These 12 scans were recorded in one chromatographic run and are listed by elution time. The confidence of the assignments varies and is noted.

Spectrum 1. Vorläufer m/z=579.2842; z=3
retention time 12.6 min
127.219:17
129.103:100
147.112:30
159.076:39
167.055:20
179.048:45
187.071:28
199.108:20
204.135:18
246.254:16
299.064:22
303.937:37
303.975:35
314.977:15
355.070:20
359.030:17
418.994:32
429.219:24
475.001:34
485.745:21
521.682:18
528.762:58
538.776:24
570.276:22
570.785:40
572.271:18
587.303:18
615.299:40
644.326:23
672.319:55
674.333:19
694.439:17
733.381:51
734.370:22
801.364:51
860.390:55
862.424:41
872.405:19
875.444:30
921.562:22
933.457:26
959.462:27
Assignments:
129.103,y1-H2O
147.112,y1
429.219,b5
587.303,a6
615.299,b6
644.326,a7
672.319,b7
733.381,y8
801.364,b8
862.424,y9
872.405,b9
933.457,y10
Putative peptide: RSAGGWGEAEGGKDGTAK isolated at M+2 [strong, 90%]
Modified residues: none; Molecular formula: C71H112N24O27; Residues the ladder does not order: R1-G5, G11-A17

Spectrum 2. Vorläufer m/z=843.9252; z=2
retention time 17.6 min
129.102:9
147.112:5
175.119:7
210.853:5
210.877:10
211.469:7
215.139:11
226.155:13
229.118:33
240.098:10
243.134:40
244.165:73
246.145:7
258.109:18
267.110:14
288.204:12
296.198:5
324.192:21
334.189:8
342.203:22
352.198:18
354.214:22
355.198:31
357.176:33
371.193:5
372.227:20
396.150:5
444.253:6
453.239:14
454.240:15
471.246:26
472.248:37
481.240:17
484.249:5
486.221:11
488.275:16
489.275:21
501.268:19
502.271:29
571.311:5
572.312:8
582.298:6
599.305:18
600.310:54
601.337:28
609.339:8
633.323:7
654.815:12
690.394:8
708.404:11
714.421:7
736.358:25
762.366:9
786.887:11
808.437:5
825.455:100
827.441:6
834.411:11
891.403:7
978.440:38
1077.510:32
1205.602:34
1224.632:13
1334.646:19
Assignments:
175.119,y1
215.139,b2
288.204,y2
334.189,b3-H2O
352.198,b3
481.240,b4
609.339,b5
633.323,y5
690.394,b6-H2O
708.404,b6
736.358,y12^2
762.366,y6
786.887,y13^2
834.411,precursor-H2O^2
891.403,y7
978.440,y8
1077.510,y9
1205.602,y10
1334.646,y11
Putative peptide: ITHEKVSEESEELR isolated at M+1 [very strong, 99%]
Modified residues: none; Molecular formula: C70H116N20O28; Residues the ladder does not order: S10-E12

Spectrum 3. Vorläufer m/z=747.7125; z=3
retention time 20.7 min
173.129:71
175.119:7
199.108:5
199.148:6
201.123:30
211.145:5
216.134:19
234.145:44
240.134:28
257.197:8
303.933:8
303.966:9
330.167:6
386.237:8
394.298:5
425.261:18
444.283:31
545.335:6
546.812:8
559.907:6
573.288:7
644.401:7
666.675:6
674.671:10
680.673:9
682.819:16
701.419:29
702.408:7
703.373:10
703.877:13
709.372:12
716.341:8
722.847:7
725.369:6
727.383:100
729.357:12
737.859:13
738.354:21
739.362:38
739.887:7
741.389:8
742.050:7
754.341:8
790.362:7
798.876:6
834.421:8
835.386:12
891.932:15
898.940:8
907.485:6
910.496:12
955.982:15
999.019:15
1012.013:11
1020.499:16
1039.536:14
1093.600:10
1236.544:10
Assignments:
173.129,a2
199.108,internal-TP
201.123,b2
211.145,internal-PI
216.134,y2-H2O
234.145,y2
330.167,b3
444.283,y4
545.335,y5
573.288,b5
644.401,y6
680.673,y17^3
703.373,y12^2
703.877,y12^2+i
741.389,precursor-H2O^3
790.362,b13-NH3^2
798.876,b13^2
834.421,y14^2
835.386,b7
891.932,y15^2
898.940,b15^2
910.496,y8
955.982,y16^2
1020.499,y17^2
1039.536,y9
Putative peptide: TVEKDFDTHKEHEVTPISK isolated at M+1 [very strong, 99%]
Modified residues: none; Molecular formula: C98H154N26O34; Residues the ladder does not order: T1-V2, F6-D7, T8-K10, H12-E13, P16-I17, S18-K19

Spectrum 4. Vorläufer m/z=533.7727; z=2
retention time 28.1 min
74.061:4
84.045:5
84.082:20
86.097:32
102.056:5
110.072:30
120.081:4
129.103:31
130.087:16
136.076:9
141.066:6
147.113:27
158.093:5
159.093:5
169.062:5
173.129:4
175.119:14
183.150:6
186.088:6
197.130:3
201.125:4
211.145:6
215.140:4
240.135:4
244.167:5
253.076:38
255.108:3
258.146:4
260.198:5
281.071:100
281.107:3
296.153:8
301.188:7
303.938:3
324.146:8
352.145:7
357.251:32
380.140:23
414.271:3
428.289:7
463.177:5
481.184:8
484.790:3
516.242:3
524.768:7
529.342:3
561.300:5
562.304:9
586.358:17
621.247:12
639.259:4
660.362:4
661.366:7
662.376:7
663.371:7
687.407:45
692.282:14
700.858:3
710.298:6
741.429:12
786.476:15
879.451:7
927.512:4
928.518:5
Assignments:
74.061,imm T
84.082,imm K-NH3
86.097,imm L/I
110.072,imm H
129.103,y1-H2O
130.087,y1-NH3
147.113,y1
173.129,internal-VT-CO
183.150,internal-PI-CO
201.125,internal-VT
211.145,internal-PI
240.135,internal-VTG-H2O
253.076,a2
258.146,internal-VTG
260.198,y2
281.071,b2
352.145,a3
357.251,y3
380.140,b3
428.289,y4
463.177,b4-H2O
481.184,b4
524.768,precursor-H2O^2
529.342,y5
586.358,y6
621.247,b6-H2O
639.259,b6
687.407,y7
692.282,b7-H2O
710.298,b7
786.476,y8
Putative peptide: C(pyrocam)HVTGTAPIK [moderate, 75%]; something else [very weak, 25%]

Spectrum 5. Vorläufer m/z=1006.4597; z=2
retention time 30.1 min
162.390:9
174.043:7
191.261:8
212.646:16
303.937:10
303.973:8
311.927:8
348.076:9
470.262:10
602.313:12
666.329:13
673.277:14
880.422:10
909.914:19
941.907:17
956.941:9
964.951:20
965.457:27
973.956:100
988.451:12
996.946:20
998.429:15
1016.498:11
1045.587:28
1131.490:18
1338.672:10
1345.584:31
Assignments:
666.329,y5
673.277,b5
880.422,y7
973.956,precursor-CH4SO^2
996.946,precursor-H2O^2
1131.490,b9
1345.584,b11
Putative peptide: EREEEPVFDVDSEM(ox)RK isolated at M+1 [weak, 60%]; something else [weak, 40%]

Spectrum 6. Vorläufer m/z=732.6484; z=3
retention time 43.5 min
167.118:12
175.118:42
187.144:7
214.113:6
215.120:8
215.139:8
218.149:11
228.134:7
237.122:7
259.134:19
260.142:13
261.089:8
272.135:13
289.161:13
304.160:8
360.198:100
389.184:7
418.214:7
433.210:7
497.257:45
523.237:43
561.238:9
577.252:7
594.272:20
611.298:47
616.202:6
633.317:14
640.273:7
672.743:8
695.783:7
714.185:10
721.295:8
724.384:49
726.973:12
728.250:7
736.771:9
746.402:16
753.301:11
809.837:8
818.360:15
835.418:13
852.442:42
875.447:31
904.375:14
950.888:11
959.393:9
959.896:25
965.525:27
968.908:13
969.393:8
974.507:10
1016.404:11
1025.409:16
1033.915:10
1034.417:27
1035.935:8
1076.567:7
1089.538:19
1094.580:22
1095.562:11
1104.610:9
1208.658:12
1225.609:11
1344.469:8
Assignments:
175.118,y1
228.134,internal-LN
260.142,b2
261.089,internal-ME
272.135,y2-NH3
289.161,y2
360.198,y3
389.184,b3
418.214,y7-NH3^2
497.257,y4
561.238,b5
594.272,y5-NH3
611.298,y5
640.273,y10^2
724.384,y6
726.973,precursor-NH3^3
753.301,y12-NH3^2
818.360,y13^2
835.418,y7-NH3
852.442,y7
959.896,y16-H2O^2
965.525,y8
968.908,y16^2
1034.417,y17^2
Putative peptide: KMEGDLNEM(ox)EIQLNHANR and a calcium ion in place of two protons (+37.947 Da), position not fixed by the fragments [strong, 90%]

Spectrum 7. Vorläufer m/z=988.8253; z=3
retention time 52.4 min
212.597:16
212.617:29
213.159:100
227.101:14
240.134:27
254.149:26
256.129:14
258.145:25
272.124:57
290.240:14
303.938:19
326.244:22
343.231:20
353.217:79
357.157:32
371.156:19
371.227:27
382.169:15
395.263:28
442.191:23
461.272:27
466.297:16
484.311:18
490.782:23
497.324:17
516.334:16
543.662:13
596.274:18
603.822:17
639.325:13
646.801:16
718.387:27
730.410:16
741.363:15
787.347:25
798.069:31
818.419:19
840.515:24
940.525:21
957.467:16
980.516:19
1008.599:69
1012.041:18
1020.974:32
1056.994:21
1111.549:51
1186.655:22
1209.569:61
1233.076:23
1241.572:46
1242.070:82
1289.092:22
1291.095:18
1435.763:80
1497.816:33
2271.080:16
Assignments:
240.134,internal-APA
272.124,b3
353.217,internal-APAL
357.157,internal-QPM
596.274,b6-NH3
718.387,y13^2
741.363,b7
818.419,y15^2
840.515,y7
1008.599,y9
1111.549,y20^2
1435.763,y13
Putative peptide: EAALNNQPMQVMAEPSNEPAPALFHKK isolated at M+2 [weak, 60%]; something else [weak, 40%]

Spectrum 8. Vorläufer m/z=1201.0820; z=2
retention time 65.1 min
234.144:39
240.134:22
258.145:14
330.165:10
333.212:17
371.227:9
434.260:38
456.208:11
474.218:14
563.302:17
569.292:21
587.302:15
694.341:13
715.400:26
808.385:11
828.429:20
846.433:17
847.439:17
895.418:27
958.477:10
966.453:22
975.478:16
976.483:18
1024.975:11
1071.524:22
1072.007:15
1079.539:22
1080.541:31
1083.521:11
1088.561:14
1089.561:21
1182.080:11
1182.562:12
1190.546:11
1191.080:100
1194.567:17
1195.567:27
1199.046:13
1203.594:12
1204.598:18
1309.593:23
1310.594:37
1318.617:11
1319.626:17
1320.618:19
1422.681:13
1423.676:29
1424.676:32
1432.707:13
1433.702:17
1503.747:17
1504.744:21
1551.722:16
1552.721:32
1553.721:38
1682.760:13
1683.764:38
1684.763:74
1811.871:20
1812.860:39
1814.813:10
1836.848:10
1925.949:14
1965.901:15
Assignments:
234.144,y2
240.134,b2-H2O
258.145,b2
330.165,internal-VET
333.212,y3
434.260,y4
456.208,b4-H2O
474.218,b4
563.302,y5
1024.975,b18-H2O^2
1836.848,b16
1965.901,b17
Putative peptide: EKSEMKM(ox)EIDDLASNVETVSK isolated at M+2 [weak, 55%]; EKSEM(ox)KMEIDDLASNVETVSK isolated at M+2 [very weak, 10%]; something else [very weak, 35%]
Same sequence; the site is what is uncertain.

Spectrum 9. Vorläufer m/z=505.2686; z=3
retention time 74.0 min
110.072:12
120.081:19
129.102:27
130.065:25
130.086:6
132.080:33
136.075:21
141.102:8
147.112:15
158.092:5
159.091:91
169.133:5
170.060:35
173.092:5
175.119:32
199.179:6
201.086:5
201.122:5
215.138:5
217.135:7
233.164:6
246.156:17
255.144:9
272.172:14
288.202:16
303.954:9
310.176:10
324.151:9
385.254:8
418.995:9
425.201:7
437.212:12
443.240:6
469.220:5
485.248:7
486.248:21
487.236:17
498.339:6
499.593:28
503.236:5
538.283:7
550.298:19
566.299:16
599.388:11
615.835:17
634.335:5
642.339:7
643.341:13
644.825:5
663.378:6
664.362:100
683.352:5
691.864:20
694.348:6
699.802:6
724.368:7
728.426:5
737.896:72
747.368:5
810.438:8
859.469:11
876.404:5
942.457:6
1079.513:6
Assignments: none
Putative peptide: no confident match

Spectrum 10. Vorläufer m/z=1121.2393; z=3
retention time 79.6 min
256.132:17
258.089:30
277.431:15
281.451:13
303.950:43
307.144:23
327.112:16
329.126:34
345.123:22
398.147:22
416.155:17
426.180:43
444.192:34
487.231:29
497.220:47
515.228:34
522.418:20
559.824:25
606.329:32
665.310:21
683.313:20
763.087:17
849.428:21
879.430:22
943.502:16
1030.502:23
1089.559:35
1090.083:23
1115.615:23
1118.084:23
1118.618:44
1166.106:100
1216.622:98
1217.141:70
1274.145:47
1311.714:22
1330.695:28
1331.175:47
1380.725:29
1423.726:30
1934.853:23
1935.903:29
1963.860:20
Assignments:
258.089,internal-PC(cam)
307.144,y2
327.112,internal-PC(cam)S-H2O
329.126,b3
345.123,internal-PC(cam)S
398.147,b4-H2O
416.155,b4
444.192,internal-PC(cam)SV
487.231,a5
497.220,b5-H2O
515.228,b5
559.824,y9^2
606.329,y5
683.313,b7-H2O
1030.502,b10
1118.618,y9
1166.106,y20^2
1216.622,y21^2
1274.145,y22^2
1330.695,y23^2
1423.726,y25^2
Putative peptide: APC(cam)SVSVLDTPGPPINFVFEDIRKDSVLC(cam)K isolated at M+1 [strong, 90%]
Modified residues: carbamidomethylation on C3 and carbamidomethylation on C29; Molecular formula: C149H238N38O46S2; Residues the ladder does not order: A1-C3, S6-V7, P11-D21, I22-D25, S26-L28, C29-K30

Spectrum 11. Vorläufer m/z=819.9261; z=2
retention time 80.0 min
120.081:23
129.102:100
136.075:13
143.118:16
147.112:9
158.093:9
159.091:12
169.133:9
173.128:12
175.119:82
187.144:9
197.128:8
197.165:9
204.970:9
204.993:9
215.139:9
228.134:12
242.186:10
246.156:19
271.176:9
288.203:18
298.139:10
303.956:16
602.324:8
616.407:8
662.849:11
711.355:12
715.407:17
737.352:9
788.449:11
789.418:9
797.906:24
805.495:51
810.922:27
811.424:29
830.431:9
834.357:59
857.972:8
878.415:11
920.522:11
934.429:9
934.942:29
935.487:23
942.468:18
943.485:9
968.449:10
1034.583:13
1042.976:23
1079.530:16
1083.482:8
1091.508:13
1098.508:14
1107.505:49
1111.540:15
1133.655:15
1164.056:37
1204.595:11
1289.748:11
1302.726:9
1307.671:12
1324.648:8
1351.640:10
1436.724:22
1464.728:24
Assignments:
120.081,imm F
158.093,y1-NH3
173.128,a2
175.119,y1
271.176,y2-NH3
288.203,y2
298.139,b3-NH3
662.849,y12^2
711.355,y13-NH3^2
805.495,y7
810.922,precursor-H2O^2
811.424,precursor-NH3^2
834.357,b8
920.522,y8
1091.508,b11
1111.540,y10-NH3
1204.595,b12
1307.671,y12-NH3
1351.640,b13
1464.728,b14
Putative peptide: VTNPVGEDVASIFLR + a sodium ion in place of a proton (+21.982 Da) (site open) [strong, 90%]

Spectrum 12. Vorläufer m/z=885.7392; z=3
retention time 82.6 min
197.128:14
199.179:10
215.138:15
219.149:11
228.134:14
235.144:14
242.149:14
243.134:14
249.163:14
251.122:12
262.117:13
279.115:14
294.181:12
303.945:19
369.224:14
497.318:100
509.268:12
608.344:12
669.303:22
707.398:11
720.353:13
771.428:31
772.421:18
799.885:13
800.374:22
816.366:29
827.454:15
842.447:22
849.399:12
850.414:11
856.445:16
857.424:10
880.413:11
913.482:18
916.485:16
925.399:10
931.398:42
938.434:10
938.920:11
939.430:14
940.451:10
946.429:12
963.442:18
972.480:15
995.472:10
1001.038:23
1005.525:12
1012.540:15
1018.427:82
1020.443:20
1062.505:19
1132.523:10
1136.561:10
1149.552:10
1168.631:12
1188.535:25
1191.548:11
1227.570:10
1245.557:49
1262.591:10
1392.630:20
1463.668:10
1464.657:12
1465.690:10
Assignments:
228.134,internal-GGL
235.144,a2
262.117,internal-FGG
294.181,y2
509.268,y4
669.303,y5
720.353,b6
816.366,y6
849.399,b7
931.398,y7
963.442,b8
1018.427,y8
1062.505,b9
1188.535,y10
1191.548,b10
1245.557,y11
1262.591,b11
1392.630,y12
1463.668,y13
Putative peptide: VYDTQLENVEAFGGLSDFC(cam)NTFK isolated at M+1 [very strong, 99%]
Modified residues: carbamidomethylation on C19; Molecular formula: C118H172N28O40S; Residues the ladder does not order: V1-L6, G14-L15, N20-T21, F22-K23

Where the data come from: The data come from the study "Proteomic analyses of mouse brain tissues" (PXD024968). The analysed material came from Mus musculus. Proteolysis: trypsin. Fragment spectra were generated by HCD and measured on Q Exactive HF.